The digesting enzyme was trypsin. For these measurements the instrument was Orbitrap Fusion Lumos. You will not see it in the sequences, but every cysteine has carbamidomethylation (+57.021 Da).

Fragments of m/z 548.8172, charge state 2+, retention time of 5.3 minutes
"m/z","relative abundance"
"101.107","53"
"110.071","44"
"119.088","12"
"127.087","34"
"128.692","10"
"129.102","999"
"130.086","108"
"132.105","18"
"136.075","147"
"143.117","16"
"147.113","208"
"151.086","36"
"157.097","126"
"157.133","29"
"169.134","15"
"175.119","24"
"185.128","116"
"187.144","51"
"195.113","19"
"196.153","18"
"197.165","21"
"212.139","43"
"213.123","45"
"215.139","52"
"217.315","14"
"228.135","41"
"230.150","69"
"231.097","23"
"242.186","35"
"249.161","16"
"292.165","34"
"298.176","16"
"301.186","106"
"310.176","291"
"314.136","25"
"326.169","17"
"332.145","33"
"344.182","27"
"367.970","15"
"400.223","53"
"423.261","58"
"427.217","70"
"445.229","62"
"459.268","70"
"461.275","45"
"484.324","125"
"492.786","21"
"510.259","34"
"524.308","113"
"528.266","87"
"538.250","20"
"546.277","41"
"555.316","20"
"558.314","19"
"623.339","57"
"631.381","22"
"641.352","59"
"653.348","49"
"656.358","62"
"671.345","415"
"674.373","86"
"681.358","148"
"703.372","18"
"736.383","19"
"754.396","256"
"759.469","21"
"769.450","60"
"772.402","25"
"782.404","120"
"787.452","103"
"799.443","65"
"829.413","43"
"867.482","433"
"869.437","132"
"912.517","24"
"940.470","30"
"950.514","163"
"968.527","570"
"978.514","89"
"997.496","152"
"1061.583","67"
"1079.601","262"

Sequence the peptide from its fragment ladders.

Converting the precursor at m/z 548.8172 (2+) to neutral mass gives 1095.620 Da.

Stepping through the y ions from the C-terminus, beginning from water plus a proton (19.018):
y1 147.113: +128.095 = K
y2 310.176: +163.063 = Y
y3 423.261: +113.085 = L/I
y4 524.308: +101.047 = T
y5 653.348: +129.040 = E
y6 754.396: +101.048 = T
y7 867.482: +113.086 = L/I
y8 968.527: +101.045 = T
Subtracting the last y ion from MH+: 128.10 = K

Beginning at a proton (1.007), read the b ions from the N-terminus:
b2 230.150: +229.143 = a gap, perhaps K + T
b? 674.373: +444.223 = an open gap
b? 787.452: +113.079 = L/I
b? 950.514: +163.062 = Y
From the last b ion to the whole peptide (MH+, less water): 128.10 = K

The peptide that matches is KTLTETIYK, with a calculated mass of 1095.618 Da. The mass differences alone cannot distinguish L from I.

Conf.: high, 99%
Marked peaks: 147.113 y1; 310.176 y2; 423.261 y3; 524.308 y4; 653.348 y5; 754.396 y6; 867.482 y7; 968.527 y8; 230.150 b2; 674.373 b6; 787.452 b7; 950.514 b8; 129.102 y1-H2O; 130.086 y1-NH3; 292.165 y2-H2O; 736.383 y6-H2O; 212.139 b2-H2O; 213.123 b2-NH3; 555.316 b5-H2O; 656.358 b6-H2O; 769.450 b7-H2O; 101.107 a1; 314.136 int. TET-H2O; 326.169 int. LTE-H2O; 332.145 int. TET; 344.182 int. LTE; 445.229 int. TLTE; 136.075 immonium Y